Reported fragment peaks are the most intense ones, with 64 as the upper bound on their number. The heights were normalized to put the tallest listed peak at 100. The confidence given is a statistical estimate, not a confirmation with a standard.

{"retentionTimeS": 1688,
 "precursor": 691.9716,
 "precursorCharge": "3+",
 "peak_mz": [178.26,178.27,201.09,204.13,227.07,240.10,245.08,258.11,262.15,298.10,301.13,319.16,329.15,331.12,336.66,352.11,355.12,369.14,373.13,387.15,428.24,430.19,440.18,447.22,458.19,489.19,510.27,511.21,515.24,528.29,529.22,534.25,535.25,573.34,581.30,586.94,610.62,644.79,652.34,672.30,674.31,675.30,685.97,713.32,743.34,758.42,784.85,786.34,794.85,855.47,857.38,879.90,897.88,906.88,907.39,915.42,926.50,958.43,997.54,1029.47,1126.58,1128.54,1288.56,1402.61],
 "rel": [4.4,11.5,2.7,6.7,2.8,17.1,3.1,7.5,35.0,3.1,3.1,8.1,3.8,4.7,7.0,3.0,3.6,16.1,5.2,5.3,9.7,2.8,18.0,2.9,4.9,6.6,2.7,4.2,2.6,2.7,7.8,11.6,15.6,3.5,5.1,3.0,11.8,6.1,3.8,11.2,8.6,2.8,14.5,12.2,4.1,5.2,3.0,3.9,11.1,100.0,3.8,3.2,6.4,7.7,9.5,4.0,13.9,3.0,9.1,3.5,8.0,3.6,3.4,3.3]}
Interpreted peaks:
  262.15 y2 +SR
  535.25 y5 +GTD
  672.30 y6 +H
  336.66 y6^2+
  743.34 y7 +A
  857.38 y8 +N
  958.43 y9 +T
  1029.47 y10 +A
  515.24 y10^2+
  1128.54 y11 +V
  1288.56 y12 +C[Carbamidomethyl]
  644.79 y12^2+
  713.32 y13^2+ +H
  794.85 y14^2+ +Y
  879.90 y16^2+ +GI
  586.94 y16^3+
  915.42 y17^2+ +A
  610.62 y17^3+
  245.08 b2 +ED
  373.13 b4 +AG
  786.34 b7 +IYH
  1402.61 b13
  906.88 b17^2+
  227.07 b2-H2O
  298.10 b3-H2O
  355.12 b4-H2O
  897.88 b17-H2O^2+
  685.97 precursor-H2O^3+
  907.39 b17^2+ iso1
Ranking:
  EDAGIYHC[Carbamidomethyl]VATNAHGTDSR: 99%
Modified residues: carbamidomethylation on C8
Matched intensity: 39%
Bonds covered: 14 of 18
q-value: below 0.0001
Protein: Intercellular adhesion molecule 5 (ICAM5, A0A0A0MUU6)

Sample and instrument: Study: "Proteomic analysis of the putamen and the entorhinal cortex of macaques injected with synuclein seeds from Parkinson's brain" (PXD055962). Baboons were injected in the striatum with small or large alpha-synuclein proteopathic seeds purified from Parkinson's disease brains to study prion-like spreading in primates. Proteomics of the putamen (local) and entorhinal cortex (distant) was performed to assess temporal and spatial responses to seed injection. Recorded for this sample: organism: Papio (baboon). Cleavage enzyme: trypsin. Which instrument and fragmentation? Orbitrap Fusion Lumos and HCD.